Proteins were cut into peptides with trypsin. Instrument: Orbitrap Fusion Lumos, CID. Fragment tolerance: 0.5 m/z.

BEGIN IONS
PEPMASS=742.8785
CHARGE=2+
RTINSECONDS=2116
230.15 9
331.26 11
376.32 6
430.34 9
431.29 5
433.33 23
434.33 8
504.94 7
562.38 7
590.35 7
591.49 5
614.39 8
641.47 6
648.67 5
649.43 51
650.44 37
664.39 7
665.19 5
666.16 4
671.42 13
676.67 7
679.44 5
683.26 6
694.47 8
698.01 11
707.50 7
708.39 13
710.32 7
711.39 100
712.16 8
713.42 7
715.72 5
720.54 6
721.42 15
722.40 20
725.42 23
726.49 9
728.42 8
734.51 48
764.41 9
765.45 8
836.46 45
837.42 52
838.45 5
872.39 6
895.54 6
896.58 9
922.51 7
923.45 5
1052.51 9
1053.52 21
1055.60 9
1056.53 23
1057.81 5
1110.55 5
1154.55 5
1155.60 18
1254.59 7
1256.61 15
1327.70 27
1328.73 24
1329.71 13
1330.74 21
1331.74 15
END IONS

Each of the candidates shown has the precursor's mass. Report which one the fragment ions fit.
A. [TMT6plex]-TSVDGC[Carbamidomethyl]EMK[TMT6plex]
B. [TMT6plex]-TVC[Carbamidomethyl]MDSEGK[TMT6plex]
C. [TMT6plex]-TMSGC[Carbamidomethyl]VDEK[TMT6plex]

Answer: B ([TMT6plex]-TVC[Carbamidomethyl]MDSEGK[TMT6plex]). A count of matched b and y ions gives 3 for A, 15 for B and 4 for C.

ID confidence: 99%
Marked peaks: 331.26 b1, 376.32 y1, 430.34 b2, 433.33 y2, 434.33 y2 13C, 590.35 b3, 649.43 y4, 721.42 b4, 764.41 y5, 836.46 b5, 923.45 b6, 1052.51 b7, 1055.60 y7, 1154.55 y8